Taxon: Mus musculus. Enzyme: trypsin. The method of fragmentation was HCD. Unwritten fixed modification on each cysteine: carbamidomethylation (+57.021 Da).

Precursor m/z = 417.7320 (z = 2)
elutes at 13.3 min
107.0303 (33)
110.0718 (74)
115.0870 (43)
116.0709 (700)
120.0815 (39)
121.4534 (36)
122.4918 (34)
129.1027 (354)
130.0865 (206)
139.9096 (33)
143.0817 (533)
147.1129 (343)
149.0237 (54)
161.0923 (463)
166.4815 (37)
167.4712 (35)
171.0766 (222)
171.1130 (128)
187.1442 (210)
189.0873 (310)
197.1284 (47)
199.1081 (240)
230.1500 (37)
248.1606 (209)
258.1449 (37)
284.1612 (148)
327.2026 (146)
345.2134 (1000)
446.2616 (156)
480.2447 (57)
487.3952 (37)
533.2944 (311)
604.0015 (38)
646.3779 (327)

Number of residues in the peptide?
The peptide has 8 residues.

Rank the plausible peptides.
1) STLSTPTK (very strong, 98%)

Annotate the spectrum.
y1-H2O 129.1027, y1-NH3 130.0865, y1 147.1129, a2 161.0923, b2-H2O 171.0766, TP-CO internal 171.1130, b2 189.0873, TP internal 199.1081, y2-H2O 230.1500, y2 248.1606, y5-H2O²⁺ 258.1449, b3-H2O 284.1612, y3-H2O 327.2026, y3 345.2134, y4 446.2616, y5 533.2944, y6 646.3779

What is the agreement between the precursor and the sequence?
Error 0.0 ppm vs. calculated m/z 417.7320.

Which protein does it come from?
Mucin-2 (Muc2, Q80Z19), residues 3800 to 3807; it is shared, with other genes numbering 1.